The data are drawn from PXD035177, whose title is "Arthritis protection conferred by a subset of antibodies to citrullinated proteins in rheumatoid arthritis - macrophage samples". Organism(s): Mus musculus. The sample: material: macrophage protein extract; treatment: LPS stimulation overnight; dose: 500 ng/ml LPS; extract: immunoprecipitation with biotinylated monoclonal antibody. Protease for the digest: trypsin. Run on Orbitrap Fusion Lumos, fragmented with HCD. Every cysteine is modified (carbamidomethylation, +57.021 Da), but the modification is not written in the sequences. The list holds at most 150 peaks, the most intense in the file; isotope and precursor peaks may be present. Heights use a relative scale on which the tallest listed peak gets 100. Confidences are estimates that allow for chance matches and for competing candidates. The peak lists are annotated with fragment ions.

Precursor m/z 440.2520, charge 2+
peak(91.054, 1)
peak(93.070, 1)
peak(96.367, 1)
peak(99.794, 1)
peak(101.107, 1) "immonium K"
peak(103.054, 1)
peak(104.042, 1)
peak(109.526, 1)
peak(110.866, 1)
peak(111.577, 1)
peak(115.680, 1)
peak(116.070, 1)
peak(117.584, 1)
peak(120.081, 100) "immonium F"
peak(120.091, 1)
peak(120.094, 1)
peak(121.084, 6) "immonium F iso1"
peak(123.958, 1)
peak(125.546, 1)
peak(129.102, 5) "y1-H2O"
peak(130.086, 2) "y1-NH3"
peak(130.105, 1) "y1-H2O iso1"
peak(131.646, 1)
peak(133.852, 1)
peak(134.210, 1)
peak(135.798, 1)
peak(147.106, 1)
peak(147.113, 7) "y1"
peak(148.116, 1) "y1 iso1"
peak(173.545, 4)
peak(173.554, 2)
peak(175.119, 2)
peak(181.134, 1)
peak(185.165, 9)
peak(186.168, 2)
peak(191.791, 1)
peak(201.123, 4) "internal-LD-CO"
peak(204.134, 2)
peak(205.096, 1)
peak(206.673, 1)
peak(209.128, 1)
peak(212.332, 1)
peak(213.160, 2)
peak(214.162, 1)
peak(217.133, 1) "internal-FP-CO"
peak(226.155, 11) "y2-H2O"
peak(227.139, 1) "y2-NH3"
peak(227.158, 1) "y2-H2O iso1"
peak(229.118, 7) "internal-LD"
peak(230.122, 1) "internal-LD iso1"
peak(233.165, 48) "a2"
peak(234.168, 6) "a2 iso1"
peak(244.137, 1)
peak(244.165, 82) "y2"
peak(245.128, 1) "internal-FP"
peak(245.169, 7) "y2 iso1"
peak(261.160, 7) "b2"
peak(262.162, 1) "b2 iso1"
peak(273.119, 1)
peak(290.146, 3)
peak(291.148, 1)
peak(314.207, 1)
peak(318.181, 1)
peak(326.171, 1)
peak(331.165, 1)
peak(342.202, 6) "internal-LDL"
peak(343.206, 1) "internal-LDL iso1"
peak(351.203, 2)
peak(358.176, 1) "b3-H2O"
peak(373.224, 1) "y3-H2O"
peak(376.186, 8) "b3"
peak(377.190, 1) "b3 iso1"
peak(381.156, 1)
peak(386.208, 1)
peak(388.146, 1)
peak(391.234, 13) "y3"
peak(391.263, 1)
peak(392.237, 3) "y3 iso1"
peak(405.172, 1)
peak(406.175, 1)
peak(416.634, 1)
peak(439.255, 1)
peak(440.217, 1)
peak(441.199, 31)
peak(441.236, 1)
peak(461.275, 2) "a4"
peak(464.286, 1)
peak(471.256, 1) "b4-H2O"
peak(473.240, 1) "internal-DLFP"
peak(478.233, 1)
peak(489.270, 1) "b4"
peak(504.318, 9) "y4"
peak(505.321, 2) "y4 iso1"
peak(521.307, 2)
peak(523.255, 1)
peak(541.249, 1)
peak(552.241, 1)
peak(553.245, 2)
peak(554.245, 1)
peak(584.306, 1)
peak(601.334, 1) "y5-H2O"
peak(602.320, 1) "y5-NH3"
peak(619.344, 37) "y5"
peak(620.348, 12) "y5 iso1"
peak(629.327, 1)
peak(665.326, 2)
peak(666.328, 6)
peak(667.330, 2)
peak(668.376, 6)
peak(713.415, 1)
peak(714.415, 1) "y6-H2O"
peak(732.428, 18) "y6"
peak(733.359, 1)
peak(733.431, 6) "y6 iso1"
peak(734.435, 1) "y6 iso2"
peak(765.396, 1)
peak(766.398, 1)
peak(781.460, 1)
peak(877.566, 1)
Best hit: FLDLFPK, probability 0.99
Elemental formula: C45H66N8O10 | Monoisotopic mass: 878.4902 Da | Precursor error: -0.8 ppm | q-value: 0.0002 | Protein match: E3 ubiquitin-protein ligase RNF213 (Rnf213, E9Q555)